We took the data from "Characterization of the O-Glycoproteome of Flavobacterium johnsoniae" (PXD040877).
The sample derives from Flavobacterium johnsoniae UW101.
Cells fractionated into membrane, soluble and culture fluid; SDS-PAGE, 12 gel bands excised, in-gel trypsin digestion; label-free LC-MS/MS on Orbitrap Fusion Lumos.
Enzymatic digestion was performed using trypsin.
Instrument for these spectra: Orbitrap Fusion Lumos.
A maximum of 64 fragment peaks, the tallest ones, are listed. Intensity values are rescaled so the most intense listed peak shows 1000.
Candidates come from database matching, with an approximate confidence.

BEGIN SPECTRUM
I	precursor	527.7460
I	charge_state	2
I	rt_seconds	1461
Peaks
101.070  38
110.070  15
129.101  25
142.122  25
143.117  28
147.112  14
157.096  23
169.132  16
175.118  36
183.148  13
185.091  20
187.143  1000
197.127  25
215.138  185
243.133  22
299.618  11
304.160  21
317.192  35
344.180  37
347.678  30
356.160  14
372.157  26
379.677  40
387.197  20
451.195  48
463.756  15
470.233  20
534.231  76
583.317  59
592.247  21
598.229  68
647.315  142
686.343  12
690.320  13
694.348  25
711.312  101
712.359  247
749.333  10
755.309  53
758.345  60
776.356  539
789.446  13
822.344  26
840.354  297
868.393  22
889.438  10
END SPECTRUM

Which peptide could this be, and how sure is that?
#1 TIELM(ox)M(ox)ER (prob. 99%)

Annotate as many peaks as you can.
175.118: y1, 187.143: a2, 197.127: b2-H2O, 215.138: b2, 243.133: int(IE), 299.618: y4²⁺, 304.160: y2, 344.180: b3, 356.160: y5²⁺, 387.197: y3-CH4SO, 451.195: y3, 534.231: y4-CH4SO, 598.229: y4, 647.315: y5-CH4SO, 711.312: y5, 776.356: y6-CH4SO, 822.344: y6-H2O, 840.354: y6, 889.438: y7-CH4SO

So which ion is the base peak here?
For m/z 187.143, the assignment is a2: the first 2 residues (TI), charge 1+, minus CO.